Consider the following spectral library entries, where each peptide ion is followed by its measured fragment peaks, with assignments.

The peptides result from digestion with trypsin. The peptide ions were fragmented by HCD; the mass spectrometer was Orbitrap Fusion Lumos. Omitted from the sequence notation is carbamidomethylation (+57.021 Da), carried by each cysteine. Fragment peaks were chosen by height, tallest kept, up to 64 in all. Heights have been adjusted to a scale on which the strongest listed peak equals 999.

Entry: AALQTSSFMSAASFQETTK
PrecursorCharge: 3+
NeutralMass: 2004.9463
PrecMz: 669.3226
mz_array: [1069.518,1006.474,982.488,969.429,938.544,911.450,902.974,857.408,854.458,852.131,840.413,832.434,825.460,814.115,809.384,806.412,788.402,787.408,770.384,753.380,729.427,712.374,667.622,667.368,659.350,646.854,606.312,503.739,478.253,469.776,440.289,429.091,359.030,355.071,349.210,242.151,233.166,228.135,227.176,217.137,215.140,213.160,207.114,201.124,201.088,200.140,199.181,185.165,185.129,175.120,173.129,173.093,171.113,159.092,159.077,157.134,147.113,143.118,136.076,130.087,129.103,126.092,120.081,115.087]
intensity_array: [450,138,243,198,258,659,137,155,345,224,945,164,196,191,189,290,211,176,182,412,166,165,309,220,172,189,259,156,170,159,276,176,323,154,145,203,163,143,160,139,204,229,158,269,171,173,245,422,157,229,316,196,168,264,178,372,339,253,747,160,662,168,999,162]
annotation: ["y10","b10-H2O","y9",null,null,"y8",null,null,null,null,"y7",null,null,null,null,"b8","b8-H2O",null,null,"y6",null,null,null,null,null,null,"y5",null,"y4",null,null,null,null,null,"y3",null,null,null,null,null,null,null,null,null,null,null,null,null,null,null,null,null,null,null,null,null,"y1",null,null,"y1-NH3","y1-H2O",null,"immonium F","a2"]
Conf.: confident, 99%

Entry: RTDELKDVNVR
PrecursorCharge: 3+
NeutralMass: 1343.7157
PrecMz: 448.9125
mz_array: [787.433,781.386,745.376,730.422,727.411,680.339,659.374,656.375,635.338,632.339,615.312,602.328,587.317,573.775,555.286,551.296,545.343,538.257,502.228,487.301,474.233,450.787,441.722,432.258,429.722,422.258,388.232,385.215,373.185,365.716,361.028,360.031,328.691,304.163,272.173,244.167,242.151,215.140,207.114,204.135,201.124,200.140,199.108,197.129,187.145,187.109,185.166,175.120,173.129,173.093,171.150,157.134,147.113,145.098,143.119,136.076,131.118,130.087,129.103,120.081,115.087,110.072,102.055,101.071]
intensity_array: [47,48,59,126,50,97,179,139,46,49,239,574,100,166,95,64,50,81,479,189,61,69,66,65,77,58,163,50,200,80,173,56,132,46,61,86,58,144,47,59,77,76,46,58,99,213,44,245,447,110,50,88,151,114,76,289,48,98,999,298,45,208,82,48]
annotation: [null,null,null,"y6",null,null,null,null,null,null,"b5","y5","a5",null,null,null,null,null,"b4","y4","a4",null,null,null,"b7(2+)","y7(2+)","y3",null,"b3","y6(2+)",null,null,null,null,null,null,null,null,null,null,null,null,null,null,null,null,null,"y1",null,null,null,null,null,null,null,null,null,null,null,null,null,null,"immonium E",null]
Conf.: confident, 99%